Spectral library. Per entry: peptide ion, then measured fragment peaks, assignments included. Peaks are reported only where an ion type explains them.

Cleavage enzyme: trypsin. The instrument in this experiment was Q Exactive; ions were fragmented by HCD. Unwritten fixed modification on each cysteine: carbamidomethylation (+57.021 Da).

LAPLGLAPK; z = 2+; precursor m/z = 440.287
70.066 481 imm. P
84.081 115 imm. K-NH3
86.097 817 imm. L/I
129.102 200 y1-H2O
130.086 42 y1-NH3
141.102 25 AP-CO internal
143.118 34 LG-CO internal
147.113 71 y1
157.133 336 a2
169.096 30 AP internal
171.113 30 LG internal
183.149 254 PL-CO internal
185.128 176 b2
211.144 118 PL internal
226.155 44 y2-H2O
244.165 166 y2
268.166 38 PLG internal
282.181 20 b3
315.202 64 y3
339.203 23 APLG internal
348.226 999 y7++
381.248 37 PLGL internal
424.292 54 a5
452.286 127 b5
485.308 273 y5
598.391 143 y6
695.444 198 y7
Posterior probability: 99%

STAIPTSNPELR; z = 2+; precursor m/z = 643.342
157.133 60 AI-CO internal
171.076 91 b2-H2O
171.112 24 PT-CO internal
175.119 143 y1
185.128 19 AI internal
189.087 41 b2
199.107 24 PT internal
242.113 528 b3-H2O
260.124 406 b3
288.203 34 y2
345.213 146 a4
373.208 92 b4
457.240 230 y8++
513.783 21 y9++
514.300 39 y4
591.311 141 y11-NH3++
626.280 38 PTSNPE internal
628.336 20 y5
715.372 39 y6
816.416 37 y7
896.444 19 y8-NH3
913.472 999 y8
1026.559 23 y9
1097.599 18 y10
Posterior probability: 99%